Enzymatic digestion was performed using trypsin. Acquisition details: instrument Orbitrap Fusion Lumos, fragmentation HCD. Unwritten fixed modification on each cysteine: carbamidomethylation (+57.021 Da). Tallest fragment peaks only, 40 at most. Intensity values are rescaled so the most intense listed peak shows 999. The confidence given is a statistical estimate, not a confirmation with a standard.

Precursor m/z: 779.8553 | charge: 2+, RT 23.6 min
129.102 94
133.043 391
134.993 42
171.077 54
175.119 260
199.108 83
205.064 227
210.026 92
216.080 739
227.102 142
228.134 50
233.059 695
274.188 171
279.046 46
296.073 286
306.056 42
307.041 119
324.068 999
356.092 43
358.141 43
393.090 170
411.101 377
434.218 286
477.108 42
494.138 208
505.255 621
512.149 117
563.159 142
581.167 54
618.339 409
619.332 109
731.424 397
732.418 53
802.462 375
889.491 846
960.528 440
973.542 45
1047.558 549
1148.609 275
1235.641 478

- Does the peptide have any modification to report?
  Reportable modification: yes; dioxidation on M2.

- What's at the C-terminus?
  It is arginine (R).

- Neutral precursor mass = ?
  Evaluating 2 × (m/z − 1.00728) gives 1557.696 Da.

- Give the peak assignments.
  [(133.04, "a1+"), (175.12, "y1+"), (274.19, "y2+"), (296.07, "a2+"), (306.06, "b2-H2O+"), (324.07, "b2+"), (393.09, "b3-H2O+"), (411.10, "b3+"), (434.22, "y3+"), (494.14, "b4-H2O+"), (505.26, "y4+"), (512.15, "b4+"), (581.17, "b5-H2O+"), (618.34, "y5+"), (731.42, "y6+"), (802.46, "y7+"), (889.49, "y8+"), (960.53, "y9+"), (1047.56, "y10+"), (1148.61, "y11+"), (1235.64, "y12+")]

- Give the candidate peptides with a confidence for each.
  CM(+31.99)STSASALLACVR
Confidence: highly likely

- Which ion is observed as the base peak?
  m/z 324.068: b2+, the first 2 residues (CM), charge 1+.